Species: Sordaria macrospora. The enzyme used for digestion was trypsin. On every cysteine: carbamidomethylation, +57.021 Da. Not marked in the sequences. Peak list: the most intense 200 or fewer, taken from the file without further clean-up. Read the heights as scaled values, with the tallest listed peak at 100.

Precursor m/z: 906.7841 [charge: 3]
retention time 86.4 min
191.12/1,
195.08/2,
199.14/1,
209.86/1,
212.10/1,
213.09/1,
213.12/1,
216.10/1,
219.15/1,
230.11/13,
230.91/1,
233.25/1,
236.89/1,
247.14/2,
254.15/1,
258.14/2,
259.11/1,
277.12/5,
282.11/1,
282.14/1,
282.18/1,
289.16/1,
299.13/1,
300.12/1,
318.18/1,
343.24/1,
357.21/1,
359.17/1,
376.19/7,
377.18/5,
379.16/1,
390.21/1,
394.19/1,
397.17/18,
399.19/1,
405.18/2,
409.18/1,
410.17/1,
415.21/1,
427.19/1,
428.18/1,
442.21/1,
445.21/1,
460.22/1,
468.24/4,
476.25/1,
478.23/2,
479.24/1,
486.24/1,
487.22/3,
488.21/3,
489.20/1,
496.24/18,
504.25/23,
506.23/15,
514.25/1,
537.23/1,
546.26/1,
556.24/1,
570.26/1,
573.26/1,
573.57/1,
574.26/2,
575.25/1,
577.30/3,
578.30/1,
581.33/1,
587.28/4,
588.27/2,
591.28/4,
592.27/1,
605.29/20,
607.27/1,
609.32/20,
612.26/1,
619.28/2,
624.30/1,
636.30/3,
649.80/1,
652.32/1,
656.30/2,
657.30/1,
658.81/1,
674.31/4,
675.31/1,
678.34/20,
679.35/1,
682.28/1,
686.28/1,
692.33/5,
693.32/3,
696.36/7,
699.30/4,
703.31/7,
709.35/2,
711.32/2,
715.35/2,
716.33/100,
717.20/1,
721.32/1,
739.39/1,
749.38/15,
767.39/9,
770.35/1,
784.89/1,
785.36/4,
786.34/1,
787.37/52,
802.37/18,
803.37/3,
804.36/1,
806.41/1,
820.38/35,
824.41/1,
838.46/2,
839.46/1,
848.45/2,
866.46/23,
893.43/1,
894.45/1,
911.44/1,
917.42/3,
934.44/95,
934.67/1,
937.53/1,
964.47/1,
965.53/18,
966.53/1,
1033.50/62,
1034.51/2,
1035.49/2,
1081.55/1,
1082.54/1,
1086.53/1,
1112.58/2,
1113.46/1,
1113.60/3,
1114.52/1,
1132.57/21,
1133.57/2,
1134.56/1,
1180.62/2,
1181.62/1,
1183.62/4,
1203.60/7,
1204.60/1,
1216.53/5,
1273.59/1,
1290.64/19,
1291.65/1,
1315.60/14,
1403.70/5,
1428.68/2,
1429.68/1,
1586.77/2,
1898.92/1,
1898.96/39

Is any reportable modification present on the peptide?
None.

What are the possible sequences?
  TQFEVSQPPSDVISAVVFAPDNTNR: very strong

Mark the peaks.
716.33 = y6; 934.44 = y8; 1033.50 = y9; 787.37 = y7; 1898.96 = y18; 820.38 = b7; 504.25 = y4; 1132.57 = y10; 609.32 = int PPSDVI; 605.29 = b5; 1290.64 = y12; 397.17 = int PPSD; 802.37 = b7-H2O; 496.24 = int PPSDV; 506.23 = b4; 1315.60 = b12; 230.11 = b2; 376.19 = int FEV; 277.12 = int FE; 377.18 = b3; 692.33 = b6; 699.30 = y6-NH3; 674.31 = b6-H2O; 587.28 = b5-H2O; 917.42 = y8-NH3; 488.21 = b4-H2O; 803.37 = b7-H2O 13C; 577.30 = a5; 487.22 = y4-NH3; 588.27 = b5-NH3; 1034.51 = y9 13C; 247.14 = int VF; 619.28 = y5; 258.14 = int SAV; 478.23 = a4; 405.18 = int QFE; 1586.77 = b15; 1133.57 = y10 13C; 770.35 = y7-NH3; 216.10 = int SQ; 282.14 = int PPS; 219.15 = int VF-CO; 1291.65 = y12 13C; 390.21 = y3; 489.20 = b4-NH3; 289.16 = y2; 282.11 = int PSD-H2O; 212.10 = b2-H2O; 300.12 = int PSD; 394.19 = y7(2+); 486.24 = y4-H2O; 399.19 = int PSDV; 359.17 = b3-H2O; 357.21 = int SAVV; 259.11 = int FE-H2O; 318.18 = int VFA; 199.14 = int VV; 213.09 = b2-NH3; 578.30 = a5 13C

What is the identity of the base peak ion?
Peak at m/z 716.33, assigned y6: the last 6 residues (PDNTNR), charge 1+.

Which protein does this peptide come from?
Mitotic checkpoint protein BUB3 (SMACR_04766, A0A8S9A0V2), residues 5 to 29.

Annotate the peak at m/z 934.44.
m/z 934.44 = y8; the last 8 residues (FAPDNTNR), charge 1+.